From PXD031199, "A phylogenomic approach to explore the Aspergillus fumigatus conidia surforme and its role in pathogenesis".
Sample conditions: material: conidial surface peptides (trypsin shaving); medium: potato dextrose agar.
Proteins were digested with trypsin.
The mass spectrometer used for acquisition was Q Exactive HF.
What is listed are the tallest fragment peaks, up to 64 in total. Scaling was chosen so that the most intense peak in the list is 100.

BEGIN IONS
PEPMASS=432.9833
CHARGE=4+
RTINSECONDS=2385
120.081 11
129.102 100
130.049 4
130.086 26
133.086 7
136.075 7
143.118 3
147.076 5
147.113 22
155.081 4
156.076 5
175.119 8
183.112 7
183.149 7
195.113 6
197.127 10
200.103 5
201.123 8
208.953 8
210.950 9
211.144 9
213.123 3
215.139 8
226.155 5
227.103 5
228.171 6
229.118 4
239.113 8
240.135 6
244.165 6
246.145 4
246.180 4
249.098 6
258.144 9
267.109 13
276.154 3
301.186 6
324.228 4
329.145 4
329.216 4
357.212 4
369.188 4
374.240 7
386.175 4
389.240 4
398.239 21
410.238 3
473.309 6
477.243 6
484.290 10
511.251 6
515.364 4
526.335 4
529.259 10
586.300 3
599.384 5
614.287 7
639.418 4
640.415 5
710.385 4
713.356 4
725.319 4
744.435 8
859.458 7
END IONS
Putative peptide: DGVKEVEIDNDRIVK
Conf.: probable
Formula: C73H125N21O27; Monoisotopic mass: 1727.9054 Da; Precursor mass error: -0.7 ppm; Backbone bonds with an ion: 6 of 14; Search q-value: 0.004; Precursor neutral mass: 1727.904 Da
Peak identities: y1-H2O+ = 129.10; y1-NH3+ = 130.09; y1+ = 147.11; b5+ = 529.26; y6+ = 744.44; y7+ = 859.46; y2-H2O+ = 228.17; b5-H2O+ = 511.25; y2+ = 246.18; y4+ = 515.36